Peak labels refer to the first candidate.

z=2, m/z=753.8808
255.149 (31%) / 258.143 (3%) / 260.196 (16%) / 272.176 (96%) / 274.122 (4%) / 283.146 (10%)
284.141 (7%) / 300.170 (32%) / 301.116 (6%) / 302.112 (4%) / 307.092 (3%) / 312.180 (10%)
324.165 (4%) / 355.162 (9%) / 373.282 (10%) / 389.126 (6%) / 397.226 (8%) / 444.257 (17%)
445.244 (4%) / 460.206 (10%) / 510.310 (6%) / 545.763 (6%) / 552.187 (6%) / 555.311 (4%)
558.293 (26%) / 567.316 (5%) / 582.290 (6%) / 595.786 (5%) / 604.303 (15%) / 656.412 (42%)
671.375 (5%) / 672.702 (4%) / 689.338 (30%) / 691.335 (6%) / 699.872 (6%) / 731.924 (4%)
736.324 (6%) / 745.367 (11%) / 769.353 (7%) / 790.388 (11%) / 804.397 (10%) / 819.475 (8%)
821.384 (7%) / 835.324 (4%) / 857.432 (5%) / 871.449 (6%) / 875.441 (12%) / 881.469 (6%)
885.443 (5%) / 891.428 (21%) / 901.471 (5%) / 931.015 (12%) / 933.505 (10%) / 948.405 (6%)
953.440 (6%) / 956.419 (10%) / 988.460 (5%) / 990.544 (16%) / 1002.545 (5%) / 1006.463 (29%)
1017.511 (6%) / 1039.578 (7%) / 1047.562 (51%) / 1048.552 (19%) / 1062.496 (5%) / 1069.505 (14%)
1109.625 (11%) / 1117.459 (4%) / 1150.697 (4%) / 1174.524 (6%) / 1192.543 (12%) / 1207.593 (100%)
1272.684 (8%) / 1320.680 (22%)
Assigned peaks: 260.196 -> y2 +LK, 373.282 -> y3 +L, 656.412 -> y5 +PW, 819.475 -> y6 +Y, 990.544 -> y8 +GN, 1047.562 -> y9 +G, 1207.593 -> y10 +C[Carbamidomethyl], 604.303 -> y10++, 1320.680 -> y11 +L, 300.170 -> b2 +WL, 460.206 -> b3 +C[Carbamidomethyl], 948.405 -> b8, 595.786 -> y10-NH3++, 1117.459 -> b9-NH3, 272.176 -> a2, 745.367 -> p-NH3++, 274.122 -> int LC[Carbamidomethyl], 284.141 -> int PW, 389.126 -> int C[Carbamidomethyl]GGN, 397.226 -> int PWL, 510.310 -> int PWLL
Sequence: WLC[Carbamidomethyl]GGNYPWLLK, 0.99
Modified residues: carbamidomethylation on C3
Molecular formula: C73H103N17O16S
Error: -1.3 ppm
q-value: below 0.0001
Source protein: Nicotinamidase (MXAN_7189, Q1CWC1)
Location: 154-165
Stretches of unproven order: G5-N6, L11-K12
Probably mixed in: GLGEMNPEQLWDTTMNPATR [z=3] - 444.257 -> y4, 689.338 -> y6, 790.388 -> y7, 956.419 -> b9, 1006.463 -> y9, 1069.505 -> b10, 1192.543 -> y10

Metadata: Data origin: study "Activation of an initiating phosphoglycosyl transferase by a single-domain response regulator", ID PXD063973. Sample source (organism): Myxococcus xanthus DK 1622. Sample details: strain: DK1622 background; material: cells. Enzyme used for proteolysis: trypsin. Spectra were recorded on Orbitrap Exploris 480 using HCD fragmentation.